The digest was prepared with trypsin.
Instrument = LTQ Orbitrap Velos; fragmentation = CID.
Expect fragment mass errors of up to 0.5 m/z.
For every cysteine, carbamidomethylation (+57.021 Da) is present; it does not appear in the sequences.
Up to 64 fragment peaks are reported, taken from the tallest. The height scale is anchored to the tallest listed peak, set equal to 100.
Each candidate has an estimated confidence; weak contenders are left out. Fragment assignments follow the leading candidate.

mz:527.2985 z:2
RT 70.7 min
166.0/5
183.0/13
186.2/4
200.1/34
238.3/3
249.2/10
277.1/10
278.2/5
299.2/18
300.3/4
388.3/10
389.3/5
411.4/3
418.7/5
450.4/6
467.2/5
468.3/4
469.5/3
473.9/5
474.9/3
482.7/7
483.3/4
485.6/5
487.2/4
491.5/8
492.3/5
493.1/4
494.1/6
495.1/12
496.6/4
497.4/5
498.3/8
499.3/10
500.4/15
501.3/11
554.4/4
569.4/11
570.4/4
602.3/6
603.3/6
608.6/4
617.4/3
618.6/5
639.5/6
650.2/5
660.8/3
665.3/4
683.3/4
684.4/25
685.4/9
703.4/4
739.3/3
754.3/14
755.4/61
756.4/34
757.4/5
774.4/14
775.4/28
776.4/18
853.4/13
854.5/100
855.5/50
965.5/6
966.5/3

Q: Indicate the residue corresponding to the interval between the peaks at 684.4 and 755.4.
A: Spacing 71.0 -> alanine (A), residue mass 71.0.

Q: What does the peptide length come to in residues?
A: The peptide is 10 residues long.

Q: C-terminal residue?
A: That is lysine (K).

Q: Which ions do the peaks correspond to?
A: b2-NH3 at 183.0 | b2 at 200.1 | y2 at 238.3 | b3 at 299.2 | b5-H2O at 467.2 | y4 at 498.3 | y5 at 569.4 | y5 isotope at 570.4 | y6 at 684.4 | y6 isotope at 685.4 | b7 at 703.4 | y7 at 755.4 | y7 isotope at 756.4 | y8 at 854.5 | y8 isotope at 855.5 | y9-NH3 at 965.5 | y9-NH3 isotope at 966.5

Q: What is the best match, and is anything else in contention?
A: AQVADAFLSK(+4)
Conf.: 0.99